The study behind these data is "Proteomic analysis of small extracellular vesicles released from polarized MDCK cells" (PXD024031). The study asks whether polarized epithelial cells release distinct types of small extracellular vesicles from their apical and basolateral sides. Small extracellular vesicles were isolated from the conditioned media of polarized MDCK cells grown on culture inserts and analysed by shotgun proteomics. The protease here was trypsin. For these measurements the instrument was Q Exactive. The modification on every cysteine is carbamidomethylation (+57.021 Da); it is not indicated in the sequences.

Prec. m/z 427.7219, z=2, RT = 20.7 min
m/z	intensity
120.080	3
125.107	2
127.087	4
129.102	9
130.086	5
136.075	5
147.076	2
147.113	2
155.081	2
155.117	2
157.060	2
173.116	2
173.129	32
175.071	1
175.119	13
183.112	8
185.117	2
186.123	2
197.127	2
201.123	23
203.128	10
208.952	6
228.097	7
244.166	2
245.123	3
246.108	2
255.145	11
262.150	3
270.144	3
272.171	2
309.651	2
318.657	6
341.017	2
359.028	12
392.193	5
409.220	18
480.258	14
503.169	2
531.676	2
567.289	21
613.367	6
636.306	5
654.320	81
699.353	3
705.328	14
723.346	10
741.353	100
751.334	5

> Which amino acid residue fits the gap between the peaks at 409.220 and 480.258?
The gap amounts to 71.038; the matching residue is alanine (A) at residue mass 71.037.

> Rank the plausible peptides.
ISSSAFSR (very high)

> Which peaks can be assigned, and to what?
175.119 y1
262.150 y2
409.220 y3
480.258 y4
567.289 y5
654.320 y6
741.353 y7
201.123 b2
245.123 y2-NH3
392.193 y3-NH3
636.306 y6-H2O
318.657 y6-H2O^2
723.346 y7-H2O
183.112 b2-H2O
270.144 b3-H2O
173.129 a2
147.076 int(SS-CO)
157.060 int(SS-H2O)
175.071 int(SS)
228.097 int(SSA-H2O)
246.108 int(SSA)
120.080 imm F